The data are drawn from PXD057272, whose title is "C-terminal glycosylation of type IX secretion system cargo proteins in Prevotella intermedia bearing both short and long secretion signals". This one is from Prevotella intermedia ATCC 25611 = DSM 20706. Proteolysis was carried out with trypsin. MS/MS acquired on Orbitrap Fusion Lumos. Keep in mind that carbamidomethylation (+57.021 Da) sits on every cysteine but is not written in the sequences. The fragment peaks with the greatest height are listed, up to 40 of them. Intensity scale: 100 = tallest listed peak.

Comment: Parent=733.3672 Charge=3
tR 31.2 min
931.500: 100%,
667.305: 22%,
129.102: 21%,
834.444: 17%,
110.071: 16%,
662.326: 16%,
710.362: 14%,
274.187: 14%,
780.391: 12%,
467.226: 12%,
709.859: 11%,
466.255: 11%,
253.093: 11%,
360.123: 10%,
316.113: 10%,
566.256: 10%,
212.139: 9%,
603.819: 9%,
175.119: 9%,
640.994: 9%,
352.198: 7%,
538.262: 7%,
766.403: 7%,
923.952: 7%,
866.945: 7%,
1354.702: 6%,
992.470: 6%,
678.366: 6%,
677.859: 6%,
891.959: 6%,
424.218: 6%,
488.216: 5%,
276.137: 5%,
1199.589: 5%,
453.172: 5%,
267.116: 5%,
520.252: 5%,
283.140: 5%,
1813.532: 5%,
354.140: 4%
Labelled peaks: {"y1+": 175.119, "y2+": 274.187, "y7+": 834.444, "y8+": 931.500, "y8++": 466.255, "y10++": 603.819, "y12++": 709.859, "y13++": 766.403, "y16++": 923.952, "b3+": 352.198, "b4+": 467.226, "b5+": 538.262, "b6+": 667.305, "b7+": 780.391, "b9+": 992.470, "y12-CH4SO++": 677.859, "y16-CH4SO++": 891.959, "b5-H2O+": 520.252, "internal-HD": 253.093, "internal-M[+15.9949]K": 276.137, "internal-PGQ": 283.140, "internal-DAE": 316.113, "internal-THD": 354.140, "internal-PDM[+15.9949]": 360.123, "internal-HDAE": 453.172, "internal-PDM[+15.9949]K": 488.216, "imm H": 110.071, "y12-CH4SO++ iso1": 678.366, "y12++ iso1": 710.362}
Match: LTHDAELPDM[+15.9949]KPGQFVEVR
Match confidence: near certain, 99%
PTMs: oxidation on M10
Precursor error: -1.8 ppm
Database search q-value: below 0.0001
Precursor neutral mass: 2197.080 Da